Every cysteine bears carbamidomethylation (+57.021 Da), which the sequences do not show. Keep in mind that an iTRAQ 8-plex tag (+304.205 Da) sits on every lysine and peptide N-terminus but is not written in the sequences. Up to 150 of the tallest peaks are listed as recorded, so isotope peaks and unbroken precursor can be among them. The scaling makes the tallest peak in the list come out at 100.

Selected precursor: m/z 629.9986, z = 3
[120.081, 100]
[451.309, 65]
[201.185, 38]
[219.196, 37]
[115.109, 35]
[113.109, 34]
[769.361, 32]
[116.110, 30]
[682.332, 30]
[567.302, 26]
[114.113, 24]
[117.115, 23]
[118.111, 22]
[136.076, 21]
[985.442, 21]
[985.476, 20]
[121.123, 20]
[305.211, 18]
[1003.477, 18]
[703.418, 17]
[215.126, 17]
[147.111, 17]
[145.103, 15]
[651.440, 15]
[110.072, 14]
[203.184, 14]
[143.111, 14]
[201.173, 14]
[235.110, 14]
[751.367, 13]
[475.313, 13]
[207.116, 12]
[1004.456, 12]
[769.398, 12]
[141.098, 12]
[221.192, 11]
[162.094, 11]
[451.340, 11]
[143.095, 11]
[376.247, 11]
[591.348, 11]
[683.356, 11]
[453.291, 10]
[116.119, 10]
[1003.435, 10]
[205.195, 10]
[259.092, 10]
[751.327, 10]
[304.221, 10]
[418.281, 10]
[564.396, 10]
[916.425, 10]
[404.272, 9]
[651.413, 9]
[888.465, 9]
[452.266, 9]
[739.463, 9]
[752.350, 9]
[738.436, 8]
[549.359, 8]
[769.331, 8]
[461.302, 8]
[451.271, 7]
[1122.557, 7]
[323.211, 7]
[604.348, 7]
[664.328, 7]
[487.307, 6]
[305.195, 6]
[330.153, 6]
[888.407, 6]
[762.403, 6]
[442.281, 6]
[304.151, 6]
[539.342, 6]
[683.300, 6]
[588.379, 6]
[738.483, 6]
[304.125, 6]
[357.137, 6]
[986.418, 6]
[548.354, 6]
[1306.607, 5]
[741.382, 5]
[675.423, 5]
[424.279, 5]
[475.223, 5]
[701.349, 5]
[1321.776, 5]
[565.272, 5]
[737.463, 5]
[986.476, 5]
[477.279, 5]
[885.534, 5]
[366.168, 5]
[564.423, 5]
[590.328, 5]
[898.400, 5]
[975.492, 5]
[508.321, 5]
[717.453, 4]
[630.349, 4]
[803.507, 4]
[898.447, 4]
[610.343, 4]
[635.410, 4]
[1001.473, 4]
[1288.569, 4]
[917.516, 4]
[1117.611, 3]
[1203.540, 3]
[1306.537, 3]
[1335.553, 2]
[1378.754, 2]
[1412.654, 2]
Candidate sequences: {"FDDSFSFSSIK": 0.99}
Calculated monoisotopic mass: 1886.9876 Da | Mass error: -7.2 ppm | Share of listed intensity explained: 34% | Bonds covered: 8 of 10 | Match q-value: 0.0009 | Observed mass: 1886.974 Da | Order not fixed by the main ion series: F1-D2, F7-S8
Fragment matches: 113.109 -> tag reporter, 114.113 -> tag reporter, 115.109 -> tag reporter, 116.110 -> tag reporter, 116.119 -> tag reporter, 117.115 -> tag reporter, 118.111 -> tag reporter, 305.211 -> cleaved tag, 424.279 -> a1, 451.309 -> y1, 564.396 -> y2, 567.302 -> b2, 651.440 -> y3, 664.328 -> b3-18, 682.332 -> b3, 751.367 -> b4-18, 769.361 -> b4, 885.534 -> y5, 898.400 -> b5-18, 916.425 -> b5, 985.442 -> b6-18, 1003.477 -> b6, 1306.607 -> b9-18

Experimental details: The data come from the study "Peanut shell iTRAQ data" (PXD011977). Species of origin: Arachis hypogaea. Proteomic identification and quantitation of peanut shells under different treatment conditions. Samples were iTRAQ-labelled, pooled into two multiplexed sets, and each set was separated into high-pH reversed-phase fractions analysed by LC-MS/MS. Sample conditions: run type: fraction series; material: shell; extract: high-pH reversed-phase peptide fraction; itraq channels: mixed treatment conditions. Proteins were digested with trypsin. Instrument | TripleTOF 5600.